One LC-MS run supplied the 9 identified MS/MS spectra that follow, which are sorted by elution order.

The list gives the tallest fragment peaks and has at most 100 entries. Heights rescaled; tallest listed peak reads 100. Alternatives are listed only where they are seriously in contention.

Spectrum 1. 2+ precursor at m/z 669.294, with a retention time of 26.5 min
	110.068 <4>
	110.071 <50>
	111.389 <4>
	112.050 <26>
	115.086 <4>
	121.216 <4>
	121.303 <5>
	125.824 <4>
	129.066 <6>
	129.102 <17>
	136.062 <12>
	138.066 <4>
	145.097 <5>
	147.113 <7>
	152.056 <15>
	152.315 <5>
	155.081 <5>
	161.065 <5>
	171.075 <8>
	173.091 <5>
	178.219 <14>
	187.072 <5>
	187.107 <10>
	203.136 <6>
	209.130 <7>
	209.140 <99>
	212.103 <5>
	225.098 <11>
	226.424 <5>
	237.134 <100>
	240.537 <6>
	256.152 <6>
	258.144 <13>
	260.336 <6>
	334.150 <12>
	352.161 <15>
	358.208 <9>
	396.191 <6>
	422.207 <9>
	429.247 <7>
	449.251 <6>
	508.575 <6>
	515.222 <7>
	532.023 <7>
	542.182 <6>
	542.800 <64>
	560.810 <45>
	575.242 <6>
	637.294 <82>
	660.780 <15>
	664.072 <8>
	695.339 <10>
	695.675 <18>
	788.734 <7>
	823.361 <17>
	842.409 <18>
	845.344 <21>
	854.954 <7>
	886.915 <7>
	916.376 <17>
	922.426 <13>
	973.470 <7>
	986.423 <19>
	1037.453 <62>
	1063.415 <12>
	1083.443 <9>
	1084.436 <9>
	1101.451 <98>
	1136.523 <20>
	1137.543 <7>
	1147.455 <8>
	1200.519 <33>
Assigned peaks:
ion	m/z
y(1)	147.113
y(3)	422.207
y(7)	823.361
y(8)	986.423
y(9)	1101.451
y(10)	1200.519
b(2)	237.134
b(3)	352.161
b(4)	515.222
b(7)	845.344
b(8)	916.376
b(9)	1063.415
y(1)-H2O	129.102
y(2)-NH3	258.144
y(3)-CH4SO	358.208
y(4)-CH4SO	429.247
y(8)-CH4SO	922.426
y(9)-CH4SO	1037.453
y(9)-H2O	1083.443
y(10)-CH4SO	1136.523
b(3)-H2O	334.150
a(2)	209.140
p-CH4SO++	637.294
p-NH3++	660.780
Imm-H	110.071
Call: HVDYSNEAM(ox)QK (0.99)
Backbone bonds with an ion: 8 of 10 | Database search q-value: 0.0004 | Source protein: Glycine N-acyltransferase (GLYAT, Q6IB77)

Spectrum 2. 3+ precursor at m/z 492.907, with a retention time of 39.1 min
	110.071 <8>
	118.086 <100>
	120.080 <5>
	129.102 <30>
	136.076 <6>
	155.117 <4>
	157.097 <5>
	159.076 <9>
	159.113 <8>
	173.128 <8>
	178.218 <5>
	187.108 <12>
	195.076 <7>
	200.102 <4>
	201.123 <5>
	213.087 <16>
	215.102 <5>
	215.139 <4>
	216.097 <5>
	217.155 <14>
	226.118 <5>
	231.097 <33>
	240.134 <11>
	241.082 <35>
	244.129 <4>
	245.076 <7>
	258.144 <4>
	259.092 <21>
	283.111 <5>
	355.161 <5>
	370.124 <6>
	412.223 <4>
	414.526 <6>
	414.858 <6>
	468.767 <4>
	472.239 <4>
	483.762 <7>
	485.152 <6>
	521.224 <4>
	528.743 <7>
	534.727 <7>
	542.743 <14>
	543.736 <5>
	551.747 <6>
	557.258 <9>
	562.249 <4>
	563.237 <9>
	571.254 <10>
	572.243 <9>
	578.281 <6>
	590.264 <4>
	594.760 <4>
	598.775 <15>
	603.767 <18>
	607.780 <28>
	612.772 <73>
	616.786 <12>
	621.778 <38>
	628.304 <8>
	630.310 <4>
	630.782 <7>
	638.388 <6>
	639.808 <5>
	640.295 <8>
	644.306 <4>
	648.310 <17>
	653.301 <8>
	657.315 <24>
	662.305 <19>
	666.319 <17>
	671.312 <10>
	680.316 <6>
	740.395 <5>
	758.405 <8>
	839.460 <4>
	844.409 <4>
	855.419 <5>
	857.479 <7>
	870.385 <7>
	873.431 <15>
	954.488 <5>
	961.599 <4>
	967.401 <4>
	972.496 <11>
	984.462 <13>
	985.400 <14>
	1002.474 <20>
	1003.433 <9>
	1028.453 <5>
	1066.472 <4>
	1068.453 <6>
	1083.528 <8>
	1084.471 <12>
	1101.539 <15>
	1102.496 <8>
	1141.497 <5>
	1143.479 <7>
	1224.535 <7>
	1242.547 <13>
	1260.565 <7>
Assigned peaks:
ion	m/z
y(1)	118.086
y(2)	217.155
b(2)	259.092
b(9)	1102.496
b(9)++	551.747
b(11)	1260.565
b(11)++	630.782
b(12)++	680.316
b(2)-H2O	241.082
b(3)-H2O	370.124
b(4)-H2O	485.152
b(7)-H2O	870.385
b(9)-H2O	1084.471
b(9)-H2O++	542.743
b(10)-H2O	1141.497
b(10)-H2O++	571.254
b(11)-H2O	1242.547
b(11)-H2O++	621.778
b(12)-H2O++	671.312
a(2)	231.097
internal VGT-H2O	240.134
internal VGT	258.144
internal KEDV	472.239
Call: EEEDKKEDVGTVV (0.90)
Backbone bonds with an ion: 4 of 12 | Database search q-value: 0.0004 | Source protein: Endoplasmic reticulum chaperone BiP (HSPA5, P11021)

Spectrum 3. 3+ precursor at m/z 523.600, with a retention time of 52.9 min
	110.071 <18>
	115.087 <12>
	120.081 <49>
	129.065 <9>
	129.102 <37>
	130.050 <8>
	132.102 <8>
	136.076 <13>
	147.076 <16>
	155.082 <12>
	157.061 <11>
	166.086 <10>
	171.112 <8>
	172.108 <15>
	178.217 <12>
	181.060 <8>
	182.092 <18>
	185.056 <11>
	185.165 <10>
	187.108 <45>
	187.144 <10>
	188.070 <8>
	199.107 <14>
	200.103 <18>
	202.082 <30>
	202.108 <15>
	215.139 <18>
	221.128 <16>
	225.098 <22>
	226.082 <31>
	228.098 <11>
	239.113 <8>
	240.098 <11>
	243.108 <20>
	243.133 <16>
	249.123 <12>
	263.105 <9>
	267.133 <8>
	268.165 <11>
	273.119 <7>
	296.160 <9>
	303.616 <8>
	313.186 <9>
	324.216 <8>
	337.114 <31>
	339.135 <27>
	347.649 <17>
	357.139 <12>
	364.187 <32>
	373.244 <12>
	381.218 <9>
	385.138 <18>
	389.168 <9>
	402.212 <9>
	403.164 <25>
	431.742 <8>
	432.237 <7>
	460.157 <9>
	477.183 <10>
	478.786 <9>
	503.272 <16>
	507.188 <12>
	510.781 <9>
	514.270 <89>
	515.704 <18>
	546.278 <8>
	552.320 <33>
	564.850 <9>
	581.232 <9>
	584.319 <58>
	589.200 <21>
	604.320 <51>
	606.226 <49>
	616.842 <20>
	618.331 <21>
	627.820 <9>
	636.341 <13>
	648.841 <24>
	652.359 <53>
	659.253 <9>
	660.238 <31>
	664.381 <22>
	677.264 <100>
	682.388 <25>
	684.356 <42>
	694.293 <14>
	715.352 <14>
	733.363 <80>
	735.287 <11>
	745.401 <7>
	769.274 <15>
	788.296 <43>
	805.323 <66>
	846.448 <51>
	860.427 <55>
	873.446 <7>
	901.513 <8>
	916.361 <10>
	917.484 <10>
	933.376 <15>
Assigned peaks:
ion	m/z
y(1)	132.102
y(8)++	510.781
y(9)++	584.319
y(10)++	648.841
y(11)++	684.356
b(2)	202.082
b(3)	273.119
y(8)-CH4SO++	478.786
y(9)-CH4SO++	552.320
y(10)-CH4SO++	616.842
y(11)-CH4SO++	652.359
b(2)-NH3	185.056
b(4)-NH3	385.138
Imm-F	120.081
Call: SNAEFQM(ox)LRRTSI (0.90)
Backbone bonds with an ion: 5 of 12 | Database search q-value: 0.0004 | Source protein: Carbamoyl-phosphate synthase [ammonia], mitochondrial (CPS1, P31327)
Apparently also in the isolation window: QAIETARAW/2 at m/z 523.27, with b(2) 200.103, b(3) 313.186, y(3) 432.237, y(4) 503.272, y(5) 604.320, y(6) 733.363, y(7) 846.448, y(8) 917.484

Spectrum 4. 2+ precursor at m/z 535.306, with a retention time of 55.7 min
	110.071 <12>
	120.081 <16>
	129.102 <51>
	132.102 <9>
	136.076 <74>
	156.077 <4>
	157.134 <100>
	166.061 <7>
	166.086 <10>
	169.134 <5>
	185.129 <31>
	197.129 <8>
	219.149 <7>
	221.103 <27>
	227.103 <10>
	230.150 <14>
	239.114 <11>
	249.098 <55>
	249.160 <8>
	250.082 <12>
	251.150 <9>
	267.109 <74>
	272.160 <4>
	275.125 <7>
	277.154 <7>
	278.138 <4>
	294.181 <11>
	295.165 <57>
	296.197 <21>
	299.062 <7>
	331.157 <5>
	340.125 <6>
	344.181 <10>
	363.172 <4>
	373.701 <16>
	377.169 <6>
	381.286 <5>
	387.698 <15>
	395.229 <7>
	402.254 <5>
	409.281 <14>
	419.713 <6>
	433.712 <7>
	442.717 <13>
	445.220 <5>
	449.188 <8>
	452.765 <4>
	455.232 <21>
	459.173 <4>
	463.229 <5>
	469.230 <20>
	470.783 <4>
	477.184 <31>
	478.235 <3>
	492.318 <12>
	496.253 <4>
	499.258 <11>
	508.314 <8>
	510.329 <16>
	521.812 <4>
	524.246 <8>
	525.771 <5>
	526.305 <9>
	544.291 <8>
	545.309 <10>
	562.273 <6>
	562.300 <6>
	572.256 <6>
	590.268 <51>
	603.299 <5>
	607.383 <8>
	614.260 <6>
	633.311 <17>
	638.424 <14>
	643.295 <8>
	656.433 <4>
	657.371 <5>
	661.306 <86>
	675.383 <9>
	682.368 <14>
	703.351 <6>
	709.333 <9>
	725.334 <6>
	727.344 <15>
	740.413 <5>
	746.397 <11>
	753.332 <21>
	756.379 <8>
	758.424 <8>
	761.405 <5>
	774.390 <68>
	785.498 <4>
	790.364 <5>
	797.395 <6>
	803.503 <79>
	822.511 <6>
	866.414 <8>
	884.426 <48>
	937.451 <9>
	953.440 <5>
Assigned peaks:
ion	m/z
y(1)	166.086
y(2)	294.181
y(3)	395.229
y(4)	508.314
y(5)	607.383
y(7)	803.503
y(7)++	402.254
y(8)++	470.783
b(2)	267.109
b(4)	463.229
b(5)	562.300
b(6)	675.383
b(8)++	452.765
y(2)-NH3	277.154
y(7)-H2O	785.498
b(2)-H2O	249.098
b(4)-H2O	445.220
b(5)-H2O	544.291
b(6)-H2O	657.371
b(7)-H2O	758.424
a(2)	239.114
p-H2O++	526.305
internal PVV	296.197
internal PVVL	409.281
internal PVVLT	510.329
internal PVVLTK	638.424
Imm-H	110.071
Imm-F	120.081
Call: EHPVVLTKF (0.99)
Backbone bonds with an ion: 7 of 8 | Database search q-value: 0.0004 | Source protein: Carbamoyl-phosphate synthase [ammonia], mitochondrial (CPS1, P31327)
Apparently also in the isolation window: ALSDHHIYL/2 at m/z 534.78, with y(1) 132.102, b(2) 185.129, b(3) 272.160, y(2) 295.165, b(5) 524.246, y(4) 545.309, b(6) 661.306, y(5) 682.368, b(7) 774.390, y(6) 797.395, y(7) 884.426, b(8) 937.451

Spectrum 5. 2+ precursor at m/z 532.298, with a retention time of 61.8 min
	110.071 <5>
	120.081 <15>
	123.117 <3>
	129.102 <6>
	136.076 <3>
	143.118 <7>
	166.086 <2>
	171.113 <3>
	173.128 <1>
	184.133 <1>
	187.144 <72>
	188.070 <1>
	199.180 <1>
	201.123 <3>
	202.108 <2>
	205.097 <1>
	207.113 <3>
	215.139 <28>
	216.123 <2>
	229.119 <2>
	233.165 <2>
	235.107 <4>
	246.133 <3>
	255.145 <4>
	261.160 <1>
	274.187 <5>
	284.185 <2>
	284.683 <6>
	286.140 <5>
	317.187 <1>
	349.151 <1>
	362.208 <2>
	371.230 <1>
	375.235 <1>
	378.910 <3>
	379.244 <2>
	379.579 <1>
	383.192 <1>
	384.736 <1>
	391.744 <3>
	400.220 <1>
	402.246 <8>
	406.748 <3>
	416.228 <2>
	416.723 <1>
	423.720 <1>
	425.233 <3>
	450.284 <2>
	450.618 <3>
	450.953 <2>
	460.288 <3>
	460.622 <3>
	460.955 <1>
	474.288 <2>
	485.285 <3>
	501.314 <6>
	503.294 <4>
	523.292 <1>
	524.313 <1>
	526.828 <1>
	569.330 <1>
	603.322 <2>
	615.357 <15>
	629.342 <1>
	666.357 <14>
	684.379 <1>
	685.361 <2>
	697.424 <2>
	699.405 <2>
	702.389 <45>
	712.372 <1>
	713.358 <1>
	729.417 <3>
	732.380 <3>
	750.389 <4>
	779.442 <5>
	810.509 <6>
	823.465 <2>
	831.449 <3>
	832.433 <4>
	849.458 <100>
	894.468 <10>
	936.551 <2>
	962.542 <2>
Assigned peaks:
ion	m/z
y(2)	274.187
y(3)	402.246
y(4)	501.314
y(5)	615.357
y(6)	702.389
y(7)	849.458
y(7)++	425.233
y(8)	962.542
b(2)	215.139
b(3)	362.208
y(6)-H2O	684.379
y(6)-NH3	685.361
y(7)-H2O	831.449
y(7)-NH3	832.433
y(7)-H2O++	416.228
y(7)-NH3++	416.723
a(2)	187.144
p-H2O++	523.292
internal FS-CO	207.113
internal LF-CO	233.165
internal FS	235.107
internal LF	261.160
internal FSN	349.151
Imm-F	120.081
Call: TLFSNVQRV (0.99)
Backbone bonds with an ion: 7 of 8 | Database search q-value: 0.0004 | Source protein: Rho guanine nucleotide exchange factor 15 (ARHGEF15, O94989)
Apparently also in the isolation window: KLDQVIIHV/2 at m/z 532.83, with y(2) 255.145, b(6) 697.424, b(7) 810.509, y(7) 823.465, y(8) 936.551

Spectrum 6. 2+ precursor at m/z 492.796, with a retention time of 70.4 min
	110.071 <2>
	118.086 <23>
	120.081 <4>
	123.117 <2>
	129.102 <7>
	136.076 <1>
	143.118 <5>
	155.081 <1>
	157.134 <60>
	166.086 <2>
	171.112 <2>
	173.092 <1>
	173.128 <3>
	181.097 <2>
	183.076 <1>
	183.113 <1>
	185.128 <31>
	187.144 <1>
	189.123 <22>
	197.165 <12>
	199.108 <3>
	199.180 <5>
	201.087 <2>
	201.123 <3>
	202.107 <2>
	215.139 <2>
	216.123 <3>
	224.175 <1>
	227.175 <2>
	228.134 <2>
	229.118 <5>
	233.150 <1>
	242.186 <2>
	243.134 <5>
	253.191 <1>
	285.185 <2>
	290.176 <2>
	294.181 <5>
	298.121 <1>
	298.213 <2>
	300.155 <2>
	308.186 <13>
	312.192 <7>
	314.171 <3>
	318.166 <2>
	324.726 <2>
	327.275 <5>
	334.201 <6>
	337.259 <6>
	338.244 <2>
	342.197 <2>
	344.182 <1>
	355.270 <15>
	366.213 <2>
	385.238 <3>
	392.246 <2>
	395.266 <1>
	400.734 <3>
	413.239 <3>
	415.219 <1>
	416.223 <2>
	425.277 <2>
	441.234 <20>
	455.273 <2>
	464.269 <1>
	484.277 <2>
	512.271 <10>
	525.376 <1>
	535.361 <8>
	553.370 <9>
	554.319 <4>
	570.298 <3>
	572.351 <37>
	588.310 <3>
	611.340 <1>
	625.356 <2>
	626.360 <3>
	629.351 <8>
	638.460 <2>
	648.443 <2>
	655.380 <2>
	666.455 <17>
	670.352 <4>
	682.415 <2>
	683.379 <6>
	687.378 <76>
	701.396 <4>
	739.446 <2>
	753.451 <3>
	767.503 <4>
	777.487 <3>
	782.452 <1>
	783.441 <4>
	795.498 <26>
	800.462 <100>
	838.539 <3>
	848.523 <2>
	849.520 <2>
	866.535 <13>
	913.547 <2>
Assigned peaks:
ion	m/z
y(1)	118.086
y(5)	572.351
y(6)	687.378
y(7)	800.462
y(7)++	400.734
y(8)	913.547
b(2)	185.128
b(3)	298.213
b(4)	413.239
b(6)	626.360
b(7)	739.446
y(2)-H2O	228.134
y(2)-NH3	229.118
y(6)-NH3	670.352
y(7)-H2O	782.452
y(7)-NH3	783.441
a(2)	157.134
p-NH3++	484.277
internal LL-CO	199.180
internal LL	227.175
internal GRLQ	455.273
Call: ALLDGRLQV (0.99)
Backbone bonds with an ion: 7 of 8 | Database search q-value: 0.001 | Source protein: Fatty acid synthase (FASN, P49327)
Apparently also in the isolation window: KILPTLEAV/2 at m/z 492.31, with y(2) 189.123, b(2) 242.186, y(3) 318.166, b(3) 355.270, b(5) 553.370, y(6) 629.351, b(6) 666.455, b(7) 795.498, b(8) 866.535

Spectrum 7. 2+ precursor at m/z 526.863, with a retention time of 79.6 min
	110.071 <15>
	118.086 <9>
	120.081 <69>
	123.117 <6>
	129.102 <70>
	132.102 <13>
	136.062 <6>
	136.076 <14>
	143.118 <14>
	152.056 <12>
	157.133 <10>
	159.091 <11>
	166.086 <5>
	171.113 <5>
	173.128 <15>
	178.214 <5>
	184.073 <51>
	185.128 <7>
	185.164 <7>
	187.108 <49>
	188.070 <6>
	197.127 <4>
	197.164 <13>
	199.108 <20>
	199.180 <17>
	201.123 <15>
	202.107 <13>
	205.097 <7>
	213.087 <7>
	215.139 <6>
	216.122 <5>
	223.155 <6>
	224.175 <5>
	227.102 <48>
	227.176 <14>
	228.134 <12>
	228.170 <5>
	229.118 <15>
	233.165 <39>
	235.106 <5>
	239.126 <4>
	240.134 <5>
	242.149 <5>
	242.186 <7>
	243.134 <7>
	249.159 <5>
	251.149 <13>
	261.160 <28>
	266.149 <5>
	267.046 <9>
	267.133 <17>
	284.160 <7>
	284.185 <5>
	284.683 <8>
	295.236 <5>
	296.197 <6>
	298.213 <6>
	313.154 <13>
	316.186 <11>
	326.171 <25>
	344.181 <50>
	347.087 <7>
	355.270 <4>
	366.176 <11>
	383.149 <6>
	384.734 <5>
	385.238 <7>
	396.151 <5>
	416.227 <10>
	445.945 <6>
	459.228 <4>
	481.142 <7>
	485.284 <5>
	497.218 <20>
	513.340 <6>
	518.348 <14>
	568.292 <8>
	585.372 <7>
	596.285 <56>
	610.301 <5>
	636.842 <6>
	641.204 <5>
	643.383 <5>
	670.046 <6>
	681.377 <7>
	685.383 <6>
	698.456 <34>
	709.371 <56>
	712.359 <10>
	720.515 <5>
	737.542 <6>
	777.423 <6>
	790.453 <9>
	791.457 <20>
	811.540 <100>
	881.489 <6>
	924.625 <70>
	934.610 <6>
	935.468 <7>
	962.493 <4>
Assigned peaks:
ion	m/z
y(1)	132.102
y(3)	316.186
y(5)	585.372
y(6)	698.456
y(7)	811.540
y(8)	924.625
b(2)	242.186
b(3)	355.270
b(6)	737.542
y(2)-H2O	201.123
y(5)-H2O++	284.185
b(2)-H2O	224.175
b(6)-NH3	720.515
p-NH3++	518.348
Call: KLLLRLPSL (0.99)
Backbone bonds with an ion: 6 of 8 | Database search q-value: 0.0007

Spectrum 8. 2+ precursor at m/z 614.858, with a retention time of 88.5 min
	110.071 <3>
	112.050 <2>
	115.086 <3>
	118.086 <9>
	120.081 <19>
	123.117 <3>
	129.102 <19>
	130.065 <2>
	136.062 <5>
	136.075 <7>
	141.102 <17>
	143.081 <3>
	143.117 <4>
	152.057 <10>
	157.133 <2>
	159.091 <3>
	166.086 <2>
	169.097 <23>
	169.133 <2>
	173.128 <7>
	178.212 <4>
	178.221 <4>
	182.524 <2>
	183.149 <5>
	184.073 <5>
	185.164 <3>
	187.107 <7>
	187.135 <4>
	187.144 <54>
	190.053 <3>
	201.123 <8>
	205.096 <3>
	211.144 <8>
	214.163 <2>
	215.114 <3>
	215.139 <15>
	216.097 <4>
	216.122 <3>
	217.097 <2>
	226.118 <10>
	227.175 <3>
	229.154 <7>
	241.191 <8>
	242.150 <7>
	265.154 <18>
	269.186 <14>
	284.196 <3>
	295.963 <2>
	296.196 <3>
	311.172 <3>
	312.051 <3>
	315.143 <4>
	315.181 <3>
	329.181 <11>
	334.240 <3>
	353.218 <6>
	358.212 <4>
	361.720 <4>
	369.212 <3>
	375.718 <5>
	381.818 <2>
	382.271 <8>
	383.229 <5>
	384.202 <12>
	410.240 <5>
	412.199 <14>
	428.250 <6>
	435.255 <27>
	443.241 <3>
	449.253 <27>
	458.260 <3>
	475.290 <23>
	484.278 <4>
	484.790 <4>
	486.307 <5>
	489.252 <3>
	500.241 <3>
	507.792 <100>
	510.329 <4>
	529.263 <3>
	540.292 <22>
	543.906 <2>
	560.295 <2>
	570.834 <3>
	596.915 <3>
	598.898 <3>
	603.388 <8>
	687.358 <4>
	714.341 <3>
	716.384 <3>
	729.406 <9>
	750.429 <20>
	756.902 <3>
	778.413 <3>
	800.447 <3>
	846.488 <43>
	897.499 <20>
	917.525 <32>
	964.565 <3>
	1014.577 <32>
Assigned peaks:
ion	m/z
y(1)	118.086
y(2)	265.154
y(4)	475.290
y(5)	603.388
y(7)	846.488
y(8)	917.525
y(9)	1014.577
y(9)++	507.792
b(2)	215.139
b(4)	383.229
b(9)	964.565
a(2)	187.144
a(3)	284.196
internal PA-CO	141.102
internal PA	169.097
internal LP-CO	183.149
internal LP	211.144
internal PAG	226.118
internal AGW	315.143
internal WK	315.181
internal PLF	358.212
internal PAGW	412.199
internal AGWK	443.241
internal KPLF	486.307
internal PAGWK	540.292
Imm-F	120.081
Imm-W	159.091
Call: TLPAGWKPLFV (0.99)
Backbone bonds with an ion: 7 of 10 | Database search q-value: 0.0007 | Source protein: Carbamoyl-phosphate synthase [ammonia], mitochondrial (CPS1, P31327)

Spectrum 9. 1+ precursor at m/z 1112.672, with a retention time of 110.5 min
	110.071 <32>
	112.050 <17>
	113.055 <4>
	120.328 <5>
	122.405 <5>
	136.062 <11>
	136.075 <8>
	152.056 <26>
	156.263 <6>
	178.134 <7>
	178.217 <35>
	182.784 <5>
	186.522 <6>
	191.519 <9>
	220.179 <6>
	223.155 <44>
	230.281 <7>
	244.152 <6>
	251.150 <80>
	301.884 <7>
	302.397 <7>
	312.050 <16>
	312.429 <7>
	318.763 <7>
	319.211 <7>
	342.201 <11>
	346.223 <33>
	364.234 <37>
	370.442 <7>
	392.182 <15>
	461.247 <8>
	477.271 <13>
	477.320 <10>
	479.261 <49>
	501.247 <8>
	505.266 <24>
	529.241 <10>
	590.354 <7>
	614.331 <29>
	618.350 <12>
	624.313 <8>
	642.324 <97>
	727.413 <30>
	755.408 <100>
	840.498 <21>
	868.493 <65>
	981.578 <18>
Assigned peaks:
ion	m/z
b(2)	251.150
b(3)	364.234
b(4)	479.261
b(5)	642.324
b(6)	755.408
b(7)	868.493
b(8)	981.578
b(4)-H2O	461.247
b(5)-H2O	624.313
a(2)	223.155
a(5)	614.331
a(6)	727.413
a(7)	840.498
internal LID	342.201
internal IDY	392.182
internal LIDY	505.266
Imm-H	110.071
Imm-Y	136.075
Call: HLIDYLLLL (0.99)
Backbone bonds with an ion: 7 of 8 | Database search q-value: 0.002 | Source protein: Kallistatin (SERPINA4, P29622)

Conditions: Species: Homo sapiens. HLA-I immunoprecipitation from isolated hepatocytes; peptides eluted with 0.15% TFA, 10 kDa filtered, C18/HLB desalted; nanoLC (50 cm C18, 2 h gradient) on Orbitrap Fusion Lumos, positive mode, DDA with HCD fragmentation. Experimental condition: extract: HLA-I bound peptides (immunoprecipitation). Digestion: none; peptides measured without protease treatment. Fragment spectra were generated by HCD and measured on Orbitrap Fusion Lumos.